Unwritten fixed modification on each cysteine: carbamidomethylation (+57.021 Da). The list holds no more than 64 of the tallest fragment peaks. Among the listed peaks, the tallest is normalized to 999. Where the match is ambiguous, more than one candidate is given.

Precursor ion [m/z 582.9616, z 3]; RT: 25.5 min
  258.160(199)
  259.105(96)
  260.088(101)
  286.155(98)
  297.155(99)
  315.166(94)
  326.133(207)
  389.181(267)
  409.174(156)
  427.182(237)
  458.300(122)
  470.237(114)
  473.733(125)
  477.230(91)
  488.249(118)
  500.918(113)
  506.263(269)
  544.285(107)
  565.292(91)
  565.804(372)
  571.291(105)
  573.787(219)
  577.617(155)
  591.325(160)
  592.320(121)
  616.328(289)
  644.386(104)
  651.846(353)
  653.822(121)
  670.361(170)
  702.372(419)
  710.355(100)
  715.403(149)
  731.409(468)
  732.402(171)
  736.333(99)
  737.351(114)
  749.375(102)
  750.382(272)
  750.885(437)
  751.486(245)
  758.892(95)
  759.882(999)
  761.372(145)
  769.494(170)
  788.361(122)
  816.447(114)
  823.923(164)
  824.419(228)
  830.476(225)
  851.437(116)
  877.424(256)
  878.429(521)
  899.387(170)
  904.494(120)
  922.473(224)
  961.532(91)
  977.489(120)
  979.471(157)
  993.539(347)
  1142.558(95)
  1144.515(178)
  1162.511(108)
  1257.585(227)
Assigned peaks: y4 at 458.30; y6 at 731.41; y7 at 830.48; y8 at 993.54; y9²⁺ at 565.80; y10²⁺ at 616.33; y11²⁺ at 651.85; y12²⁺ at 702.37; y13²⁺ at 759.88; y13-H2O²⁺ at 750.89; b3-H2O at 326.13; b4-H2O at 427.18; b7-H2O at 736.33; b8-H2O at 899.39; int(SWTI) at 488.25
Candidate peptides:
1) EVDTATHYVSWTIPK [99%]
PTMs: none | Elemental formula: C80H119N19O25 | Calculated mass: 1745.8625 Da | Error: +0.3 ppm | Explained intensity: 39% | Bonds covered: 9 of 14 | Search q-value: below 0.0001 | Measured neutral mass: 1745.863 Da | Residues the ladder does not order: E1-V2, S10-W11, T12-K15

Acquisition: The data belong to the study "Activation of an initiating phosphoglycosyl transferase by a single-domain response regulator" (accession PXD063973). The sample derives from Myxococcus xanthus DK 1622. Recorded for this sample: strain: DK1622 background; material: cells. The protein sample was treated with trypsin for digestion. Fragmentation: HCD; instrument: Orbitrap Exploris 480.